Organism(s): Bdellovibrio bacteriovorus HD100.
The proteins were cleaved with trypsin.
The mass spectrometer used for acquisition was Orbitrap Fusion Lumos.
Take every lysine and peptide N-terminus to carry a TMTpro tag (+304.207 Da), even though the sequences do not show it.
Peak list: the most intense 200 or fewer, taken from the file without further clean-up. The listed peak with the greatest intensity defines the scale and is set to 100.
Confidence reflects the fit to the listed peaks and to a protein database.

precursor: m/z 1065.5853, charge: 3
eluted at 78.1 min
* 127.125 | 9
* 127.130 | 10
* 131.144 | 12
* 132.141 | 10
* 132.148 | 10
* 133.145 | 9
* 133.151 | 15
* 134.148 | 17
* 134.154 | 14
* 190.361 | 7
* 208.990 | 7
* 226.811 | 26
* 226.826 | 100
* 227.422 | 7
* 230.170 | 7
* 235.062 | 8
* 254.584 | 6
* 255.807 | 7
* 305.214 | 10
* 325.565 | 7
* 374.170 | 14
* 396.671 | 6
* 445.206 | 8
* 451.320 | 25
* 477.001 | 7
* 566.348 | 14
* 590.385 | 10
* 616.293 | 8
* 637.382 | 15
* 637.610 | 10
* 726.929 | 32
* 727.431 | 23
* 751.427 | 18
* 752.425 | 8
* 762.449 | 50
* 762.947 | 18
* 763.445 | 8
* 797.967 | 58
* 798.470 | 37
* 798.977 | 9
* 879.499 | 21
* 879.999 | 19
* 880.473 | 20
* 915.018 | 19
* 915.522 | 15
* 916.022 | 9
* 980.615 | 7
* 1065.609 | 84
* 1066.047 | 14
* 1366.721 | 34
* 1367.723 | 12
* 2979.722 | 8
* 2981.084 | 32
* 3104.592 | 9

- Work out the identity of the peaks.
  [(797.967, "b10^2"), (762.449, "b9^2"), (798.470, "b10^2 M+1"), (1366.721, "y9"), (726.929, "b8^2"), (451.320, "y1"), (727.431, "b8^2 M+1"), (879.499, "b11^2"), (880.473, "y5"), (879.999, "b11^2 M+1"), (915.018, "b12^2"), (751.427, "y4"), (762.947, "b9^2 M+1"), (134.148, "tag reporter"), (133.151, "tag reporter"), (637.382, "y3"), (915.522, "b12^2 M+1"), (566.348, "y2"), (374.170, "internal PFE"), (134.154, "tag reporter"), (1367.723, "y9 M+1"), (131.144, "tag reporter"), (127.130, "tag reporter"), (305.214, "tag ion"), (132.148, "tag reporter"), (590.385, "b5^2"), (132.141, "tag reporter"), (916.022, "b12^2 M+2"), (798.977, "b10^2 M+2"), (127.125, "tag reporter"), (133.145, "tag reporter"), (752.425, "y4 M+1"), (445.206, "internal APFE"), (763.445, "b9^2 M+2")]

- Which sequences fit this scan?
  KELTVGTDAAYAPFEIENADK - almost certain